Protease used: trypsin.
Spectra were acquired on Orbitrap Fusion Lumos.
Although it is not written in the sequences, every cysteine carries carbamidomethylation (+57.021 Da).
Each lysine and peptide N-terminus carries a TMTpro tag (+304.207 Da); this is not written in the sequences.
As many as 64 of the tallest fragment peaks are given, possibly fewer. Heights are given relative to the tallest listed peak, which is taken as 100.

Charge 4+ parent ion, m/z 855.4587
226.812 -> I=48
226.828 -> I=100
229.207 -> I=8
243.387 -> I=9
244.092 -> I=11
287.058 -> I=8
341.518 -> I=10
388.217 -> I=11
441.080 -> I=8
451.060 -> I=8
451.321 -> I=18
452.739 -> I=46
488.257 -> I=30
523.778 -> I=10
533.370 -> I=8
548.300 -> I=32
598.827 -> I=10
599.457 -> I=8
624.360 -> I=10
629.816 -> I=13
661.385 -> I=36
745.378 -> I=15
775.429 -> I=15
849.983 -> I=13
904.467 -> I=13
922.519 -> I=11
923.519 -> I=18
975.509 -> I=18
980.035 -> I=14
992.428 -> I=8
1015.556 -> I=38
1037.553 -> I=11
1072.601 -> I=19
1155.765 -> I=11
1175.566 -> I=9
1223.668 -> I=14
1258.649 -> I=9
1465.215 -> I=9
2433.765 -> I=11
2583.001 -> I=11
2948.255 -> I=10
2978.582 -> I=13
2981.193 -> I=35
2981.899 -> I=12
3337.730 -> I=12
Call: NELNEAAETLANFLKDDANIHAIQR
Estimated confidence: 0.90
Mass error: -2.4 ppm; Share of listed intensity explained: 26%; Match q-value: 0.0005; Observed mass: 3417.806 Da; Order taken from the database: N1-E2, A7-E8, T9-L10, N12-D16, A18-I20, H21-R25
Explained peaks: 624.360 y5+; 922.519 y8+ +ANI; 1037.553 y9+ +D; 980.035 y14++; 1015.556 y15++ +A; 548.300 b2+ +NE; 661.385 b3+ +L; 775.429 b4+ +N; 904.467 b5+ +E; 975.509 b6+ +A; 1175.566 b8+ +AE